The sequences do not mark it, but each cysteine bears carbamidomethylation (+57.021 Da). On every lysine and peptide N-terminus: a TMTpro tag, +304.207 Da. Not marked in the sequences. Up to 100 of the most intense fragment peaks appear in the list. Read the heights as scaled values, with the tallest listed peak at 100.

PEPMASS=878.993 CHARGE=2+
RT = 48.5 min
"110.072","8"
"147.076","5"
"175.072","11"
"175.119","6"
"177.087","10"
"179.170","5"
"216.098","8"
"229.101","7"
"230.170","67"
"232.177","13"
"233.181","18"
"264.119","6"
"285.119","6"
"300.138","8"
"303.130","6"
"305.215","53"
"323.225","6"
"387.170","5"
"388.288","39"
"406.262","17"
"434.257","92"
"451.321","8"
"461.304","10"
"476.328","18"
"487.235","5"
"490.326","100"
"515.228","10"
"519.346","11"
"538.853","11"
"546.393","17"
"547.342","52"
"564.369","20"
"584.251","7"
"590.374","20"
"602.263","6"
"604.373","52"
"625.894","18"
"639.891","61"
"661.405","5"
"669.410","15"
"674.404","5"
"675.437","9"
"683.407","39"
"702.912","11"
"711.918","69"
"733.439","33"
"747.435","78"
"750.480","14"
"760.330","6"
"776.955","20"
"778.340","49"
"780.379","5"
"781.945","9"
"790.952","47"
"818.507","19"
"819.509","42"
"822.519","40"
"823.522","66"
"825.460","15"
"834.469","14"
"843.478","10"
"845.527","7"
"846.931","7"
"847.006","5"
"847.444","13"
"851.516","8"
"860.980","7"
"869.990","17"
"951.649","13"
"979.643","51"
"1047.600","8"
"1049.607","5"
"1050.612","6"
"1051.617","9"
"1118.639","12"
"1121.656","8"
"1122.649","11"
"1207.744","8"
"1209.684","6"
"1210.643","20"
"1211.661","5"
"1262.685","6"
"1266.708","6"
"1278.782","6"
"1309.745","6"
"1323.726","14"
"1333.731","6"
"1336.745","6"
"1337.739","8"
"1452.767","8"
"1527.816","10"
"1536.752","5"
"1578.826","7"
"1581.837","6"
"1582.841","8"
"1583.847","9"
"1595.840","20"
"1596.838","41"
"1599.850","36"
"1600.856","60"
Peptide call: ELKPMASGASSA
Confidence in the match: 0.99
Alternative assignments: nothing close
Modifications: only the fixed ones
Chemical formula: C63[13C]14H131N15[15N]4O24S
Theoretical neutral mass: 1755.9686 Da
Share of listed intensity explained: 42%
Precursor neutral mass: 1755.971 Da
Stretches of unproven order: P4-M5
Explained peaks: y2 at 177.087, internal-ASG at 216.098, y3 at 264.119, internal-PMA at 300.138, internal-SGAS at 303.130, intact tag at 305.215, internal-PMAS at 387.170, a1 at 406.262, b1 at 434.257, internal-PMASGA at 515.228, a2 at 519.346, b2 at 547.342, b6 2+ at 639.891, internal-KPM at 661.405, b7-H2O 2+ at 674.404, b7 2+ at 683.407, b8-H2O 2+ at 702.912, b8 2+ at 711.918, b9 2+ at 747.435, y9-H2O at 760.330, y9 at 778.340, b10-H2O 2+ at 781.945, b10 2+ at 790.952, b11-H2O 2+ at 825.460, b11 2+ at 834.469, precursor-H2O 2+ at 869.990, a3 at 951.649, b3 at 979.643, b5 at 1207.744, y10 at 1210.643, b6 at 1278.782, y11 at 1323.726

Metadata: The sample: organism: Homo sapiens; influenza A virus; strain: A549; material: cells; fraction: F14. Proteolysis was carried out with trypsin. Ions fragmented via HCD.